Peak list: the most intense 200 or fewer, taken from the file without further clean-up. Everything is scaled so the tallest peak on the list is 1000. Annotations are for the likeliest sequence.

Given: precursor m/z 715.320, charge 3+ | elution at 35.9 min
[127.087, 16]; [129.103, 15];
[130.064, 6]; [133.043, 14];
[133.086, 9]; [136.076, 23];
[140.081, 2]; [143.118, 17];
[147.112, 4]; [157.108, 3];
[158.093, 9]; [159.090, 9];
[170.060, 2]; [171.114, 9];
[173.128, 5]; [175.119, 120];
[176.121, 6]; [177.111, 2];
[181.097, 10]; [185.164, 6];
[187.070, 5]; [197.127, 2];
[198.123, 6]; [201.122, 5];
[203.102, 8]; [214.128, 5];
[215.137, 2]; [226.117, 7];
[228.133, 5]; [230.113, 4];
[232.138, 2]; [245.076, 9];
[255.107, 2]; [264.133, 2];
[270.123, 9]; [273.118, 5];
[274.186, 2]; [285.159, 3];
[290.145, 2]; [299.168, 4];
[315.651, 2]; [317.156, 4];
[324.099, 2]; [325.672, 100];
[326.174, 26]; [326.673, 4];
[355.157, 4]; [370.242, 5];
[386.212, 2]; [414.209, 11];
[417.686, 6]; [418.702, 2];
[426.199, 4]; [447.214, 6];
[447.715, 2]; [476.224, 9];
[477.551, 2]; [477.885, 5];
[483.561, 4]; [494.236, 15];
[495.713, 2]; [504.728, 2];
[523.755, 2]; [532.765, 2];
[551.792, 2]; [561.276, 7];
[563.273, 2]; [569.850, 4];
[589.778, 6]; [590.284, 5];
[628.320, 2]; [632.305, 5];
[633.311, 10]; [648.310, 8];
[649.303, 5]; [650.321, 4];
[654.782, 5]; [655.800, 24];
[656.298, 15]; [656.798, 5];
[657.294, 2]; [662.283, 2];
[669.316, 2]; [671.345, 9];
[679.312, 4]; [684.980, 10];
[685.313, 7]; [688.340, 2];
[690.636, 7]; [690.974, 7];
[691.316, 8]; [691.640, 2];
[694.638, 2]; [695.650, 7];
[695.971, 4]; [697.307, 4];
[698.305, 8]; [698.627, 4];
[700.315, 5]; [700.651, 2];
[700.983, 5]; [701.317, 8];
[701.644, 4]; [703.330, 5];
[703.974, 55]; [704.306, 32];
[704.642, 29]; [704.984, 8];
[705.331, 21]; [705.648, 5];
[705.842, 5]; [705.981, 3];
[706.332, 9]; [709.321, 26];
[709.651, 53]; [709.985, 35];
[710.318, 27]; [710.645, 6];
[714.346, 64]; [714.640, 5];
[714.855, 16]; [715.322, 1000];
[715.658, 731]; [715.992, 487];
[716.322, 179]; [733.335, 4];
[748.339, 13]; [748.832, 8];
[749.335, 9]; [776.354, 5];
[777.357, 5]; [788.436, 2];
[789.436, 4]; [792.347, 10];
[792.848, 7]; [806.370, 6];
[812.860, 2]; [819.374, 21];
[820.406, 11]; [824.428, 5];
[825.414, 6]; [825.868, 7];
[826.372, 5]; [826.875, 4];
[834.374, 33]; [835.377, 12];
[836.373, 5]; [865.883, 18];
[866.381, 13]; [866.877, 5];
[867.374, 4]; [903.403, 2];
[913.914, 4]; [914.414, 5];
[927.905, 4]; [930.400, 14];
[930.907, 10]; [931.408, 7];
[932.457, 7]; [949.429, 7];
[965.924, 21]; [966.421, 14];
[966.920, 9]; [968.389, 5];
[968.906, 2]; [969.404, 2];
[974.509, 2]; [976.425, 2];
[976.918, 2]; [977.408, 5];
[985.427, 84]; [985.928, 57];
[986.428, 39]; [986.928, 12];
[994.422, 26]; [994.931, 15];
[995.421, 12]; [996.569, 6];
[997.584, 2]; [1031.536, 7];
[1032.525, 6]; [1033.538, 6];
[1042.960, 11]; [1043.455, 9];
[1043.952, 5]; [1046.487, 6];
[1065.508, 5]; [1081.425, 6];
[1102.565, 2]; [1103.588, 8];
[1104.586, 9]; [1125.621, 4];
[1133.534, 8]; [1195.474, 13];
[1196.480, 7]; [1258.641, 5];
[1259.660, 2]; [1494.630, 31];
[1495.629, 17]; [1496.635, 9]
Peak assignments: 175.119 = y1 +R, 290.145 = y2 +D, 494.236 = y4 +GF, 325.672 = y5^2 +R, 418.702 = y7^2 +AD, 655.800 = y11^2, 748.832 = y13^2 +GE, 792.347 = y14^2 +S, 865.883 = y15^2 +F, 930.400 = y16^2 +E, 965.924 = y17^2 +A, 214.128 = b1 +(cam)-R, 414.209 = b3 +AE, 561.276 = b4 +F, 648.310 = b5 +S, 705.331 = b6 +G, 834.374 = b7 +E, 417.686 = b7^2, 1081.425 = b9 +C(cam)S, 1195.474 = b10 +N, 654.782 = b11^2 +L, 1494.630 = b13 +AD, 825.868 = b14^2 +R, 927.905 = b16^2 +GF, 985.427 = b17^2 +D, 157.108 = y1-18, 158.093 = y1-17, 273.118 = y2-17, 476.224 = y4-18, 633.311 = y5-17, 317.156 = y5-17^2, 748.339 = y6-17, 819.374 = y7-17, 932.457 = y8-17, 523.755 = y9-17^2, 1133.534 = y10-17, 315.651 = b5-18^2, 976.425 = b17-18^2, 386.212 = a3, 709.321 = p-18^3, 709.651 = p-17^3, 715.322 = p^3, 187.070 = int GE, 228.133 = int NL, 133.043 = Imm-C(cam), 176.121 = y1+i, 326.174 = y5^2+i, 326.673 = y5^2+2i, 656.298 = y11^2+i, 656.798 = y11^2+2i, 657.294 = y11^2+3i, 709.985 = p-17^3+i, 710.318 = p-17^3+2i, 715.658 = p^3+i, 715.992 = p^3+2i, 716.322 = p^3+3i, 749.335 = y13^2+i, 792.848 = y14^2+i, 826.372 = b14^2+i, 826.875 = b14^2+2i, 835.377 = b7+i, 866.381 = y15^2+i, 866.877 = y15^2+2i, 867.374 = y15^2+3i, 930.907 = y16^2+i, 931.408 = y16^2+2i, 966.421 = y17^2+i, 966.920 = y17^2+2i, 985.928 = b17^2+i, 986.428 = b17^2+2i, 986.928 = b17^2+3i, 1196.480 = b10+i, 1495.629 = b13+i, 1496.635 = b13+2i
Likeliest peptide: (cam)-RAEFSGEC(cam)SNLADRGFDR
How sure: 0.80

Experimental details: The biological material was derived from Homo sapiens. Enzyme used for proteolysis: trypsin. The instrument was Q Exactive, and the fragmentation method was HCD.